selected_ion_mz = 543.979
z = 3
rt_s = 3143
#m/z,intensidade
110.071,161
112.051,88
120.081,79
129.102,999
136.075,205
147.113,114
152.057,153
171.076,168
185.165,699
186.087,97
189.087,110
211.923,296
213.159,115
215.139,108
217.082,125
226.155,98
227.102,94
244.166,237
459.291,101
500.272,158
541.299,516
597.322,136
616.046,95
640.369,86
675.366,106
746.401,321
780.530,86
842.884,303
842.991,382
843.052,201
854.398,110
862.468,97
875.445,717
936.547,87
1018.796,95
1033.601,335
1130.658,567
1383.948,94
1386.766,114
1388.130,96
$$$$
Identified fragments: 147.113: y1, 244.166: y2, 541.299: y5, 640.369: y6, 936.547: y9, 1033.601: y10, 1130.658: y11, 500.272: b4, 597.322: b5, 862.468: b8, 1386.766: b13, 129.102: y1-18, 226.155: y2-18
Likeliest peptide: KIEEPPPAKVPEAPK (confidence 0.99)
Formula: C75H124N18O22
Calculated monoisotopic mass: 1628.9138 Da
Explained intensity: 41%
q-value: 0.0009
Precursor neutral mass: 1628.915 Da
Order not fixed by the main ion series: K1-E4, P7-A8, P11-A13

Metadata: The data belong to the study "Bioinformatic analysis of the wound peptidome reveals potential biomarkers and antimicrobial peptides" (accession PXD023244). The biological material was derived from Homo sapiens. Experimental condition: material: wound fluid; method: Q Exactive HF-X, label free, data-dependent acquisition. The analysis was done without digesting the sample with a protease.